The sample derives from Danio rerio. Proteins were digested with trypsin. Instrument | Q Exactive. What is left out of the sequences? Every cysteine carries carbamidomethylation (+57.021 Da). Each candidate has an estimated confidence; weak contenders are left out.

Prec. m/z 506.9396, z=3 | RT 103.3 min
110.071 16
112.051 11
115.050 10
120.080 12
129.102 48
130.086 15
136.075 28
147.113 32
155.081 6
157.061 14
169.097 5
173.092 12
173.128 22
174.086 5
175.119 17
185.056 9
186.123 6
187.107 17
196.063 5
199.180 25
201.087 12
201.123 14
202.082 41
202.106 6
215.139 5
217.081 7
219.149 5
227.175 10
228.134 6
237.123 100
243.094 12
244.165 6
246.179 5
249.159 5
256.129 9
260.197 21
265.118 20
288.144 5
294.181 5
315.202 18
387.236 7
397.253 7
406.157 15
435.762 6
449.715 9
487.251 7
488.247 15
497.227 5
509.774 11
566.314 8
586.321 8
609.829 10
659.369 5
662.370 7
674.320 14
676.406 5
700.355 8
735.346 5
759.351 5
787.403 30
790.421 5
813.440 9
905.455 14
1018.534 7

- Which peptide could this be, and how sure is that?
  SNVSLLDQHQHLK - 0.99

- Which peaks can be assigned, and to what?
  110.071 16 immonium H
112.051 11 ?
115.050 10 ?
120.080 12 ?
129.102 48 y1-H2O
130.086 15 y1-NH3
136.075 28 ?
147.113 32 y1
155.081 6 ?
157.061 14 ?
169.097 5 ?
173.092 12 ?
173.128 22 ?
174.086 5 a2
175.119 17 ?
185.056 9 b2-NH3
186.123 6 ?
187.107 17 ?
196.063 5 ?
199.180 25 ?
201.087 12 ?
201.123 14 ?
202.082 41 b2
202.106 6 ?
215.139 5 ?
217.081 7 ?
219.149 5 ?
227.175 10 ?
228.134 6 ?
237.123 100 ?
243.094 12 ?
244.165 6 ?
246.179 5 ?
249.159 5 ?
256.129 9 ?
260.197 21 y2
265.118 20 ?
288.144 5 ?
294.181 5 ?
315.202 18 ?
387.236 7 ?
397.253 7 y3
406.157 15 ?
435.762 6 ?
449.715 9 ?
487.251 7 ?
488.247 15 ?
497.227 5 ?
509.774 11 y8++
566.314 8 y9++
586.321 8 ?
609.829 10 y10++
659.369 5 y11++
662.370 7 y5
674.320 14 ?
676.406 5 ?
700.355 8 ?
735.346 5 ?
759.351 5 ?
787.403 30 ?
790.421 5 y6
813.440 9 ?
905.455 14 y7
1018.534 7 y8
Another precursor seems to contribute: AELNVGDPAK, 2+, precursor 507.27. Ions: b2 201.09, y3 315.20, y5 487.25, y6 586.32, y7 700.36, y8 813.44